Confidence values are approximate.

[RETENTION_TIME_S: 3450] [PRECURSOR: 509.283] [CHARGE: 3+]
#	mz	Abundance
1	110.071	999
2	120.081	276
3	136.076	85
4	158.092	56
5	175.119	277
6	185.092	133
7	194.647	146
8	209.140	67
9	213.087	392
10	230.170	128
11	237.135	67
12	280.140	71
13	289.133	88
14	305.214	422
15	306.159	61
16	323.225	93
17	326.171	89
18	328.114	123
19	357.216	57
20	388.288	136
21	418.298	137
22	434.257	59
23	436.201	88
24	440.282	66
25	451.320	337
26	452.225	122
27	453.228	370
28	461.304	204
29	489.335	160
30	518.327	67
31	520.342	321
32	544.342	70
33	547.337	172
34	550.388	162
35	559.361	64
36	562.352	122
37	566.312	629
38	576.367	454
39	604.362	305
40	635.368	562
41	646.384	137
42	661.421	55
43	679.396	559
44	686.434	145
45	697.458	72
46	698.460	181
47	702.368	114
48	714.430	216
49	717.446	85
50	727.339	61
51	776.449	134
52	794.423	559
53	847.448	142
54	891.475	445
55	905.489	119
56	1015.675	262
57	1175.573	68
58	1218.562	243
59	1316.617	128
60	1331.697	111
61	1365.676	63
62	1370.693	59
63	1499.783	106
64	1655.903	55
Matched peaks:
175.119 y1
306.159 y2
453.228 y3
566.312 y4
679.396 y5
794.423 y6
891.475 y7
520.342 b2
635.368 b3
847.448 b5
158.092 y1-NH3
289.133 y2-NH3
436.201 y3-NH3
326.171 int PDI
328.114 int DPD
120.081 F immonium
305.214 tag ion
Ranked matches:
1. SK[TMTpro]DPDILFMR | very strong
Mods: a TMTpro tag on K2; Elemental formula: C62[13C]7H113N15[15N]2O19S; Theoretical neutral mass: 1524.8295 Da; Share of listed intensity explained: 41%; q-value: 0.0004; Species: Rattus norvegicus; Precursor neutral mass: 1524.827 Da; Residues the ladder does not order: S1-K2

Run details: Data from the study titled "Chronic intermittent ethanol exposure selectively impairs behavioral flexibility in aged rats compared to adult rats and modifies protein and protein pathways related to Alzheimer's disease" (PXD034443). The biological material was derived from Rattus norvegicus. Sample conditions: material: hippocampus; time: young adult (8 weeks old at start); tmt mix: ethanol gavage and water gavage rats; fraction: 23. Peptides were generated by digestion with trypsin. Instrument used: Q Exactive HF.